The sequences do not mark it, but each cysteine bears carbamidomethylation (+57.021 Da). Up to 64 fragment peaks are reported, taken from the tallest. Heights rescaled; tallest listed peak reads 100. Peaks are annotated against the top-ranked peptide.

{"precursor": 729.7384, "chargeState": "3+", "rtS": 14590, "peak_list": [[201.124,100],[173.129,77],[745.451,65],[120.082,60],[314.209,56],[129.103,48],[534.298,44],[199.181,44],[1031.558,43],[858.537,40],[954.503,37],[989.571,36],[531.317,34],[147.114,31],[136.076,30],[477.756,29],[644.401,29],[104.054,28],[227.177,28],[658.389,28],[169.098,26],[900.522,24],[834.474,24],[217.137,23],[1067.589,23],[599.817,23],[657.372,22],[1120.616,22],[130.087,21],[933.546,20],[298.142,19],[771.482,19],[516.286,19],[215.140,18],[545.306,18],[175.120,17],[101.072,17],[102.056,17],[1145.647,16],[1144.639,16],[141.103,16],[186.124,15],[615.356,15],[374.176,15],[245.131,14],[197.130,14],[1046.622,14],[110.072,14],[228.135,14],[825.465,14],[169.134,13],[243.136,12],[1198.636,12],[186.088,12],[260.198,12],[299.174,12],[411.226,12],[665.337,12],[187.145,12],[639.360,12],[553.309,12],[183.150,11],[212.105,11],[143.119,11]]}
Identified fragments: y1+ +K = 147.114; y2+ +I = 260.198; y5+ +GDV = 531.317; y6+ +I = 644.401; y7+ +T = 745.451; y8+ +L = 858.537; y9+ +M = 989.571; y10+ +M = 1120.616; b6+ = 657.372; b8+ +PA = 825.465; b9+ +E = 954.503; b9++ = 477.756; b10+ +L = 1067.589; b10++ = 534.298; b11+ +M = 1198.636; b11++ = 599.817; b12++ +M = 665.337; y1-H2O+ = 129.103; y1-NH3+ = 130.087; b5-NH3+ = 553.309; b6-H2O+ = 639.360; PAE internal = 298.142; ELM internal = 374.176; PAEL internal = 411.226; imm. E = 102.056; imm. M = 104.054
Possible identities: {"RKGDLSPAELMMLTIGDVIK": "99%"}
Mods: none; Monoisotopic mass: 2186.1803 Da; Explained intensity: 42%; Protein match: Elongator complex protein 3 (ELP3, Q9H9T3); Taxon: Homo sapiens

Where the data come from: The sample comes from Homo sapiens. The sample: material: cell line; strain: IOSE397. Protease for the digest: trypsin. Fragmentation technique: HCD.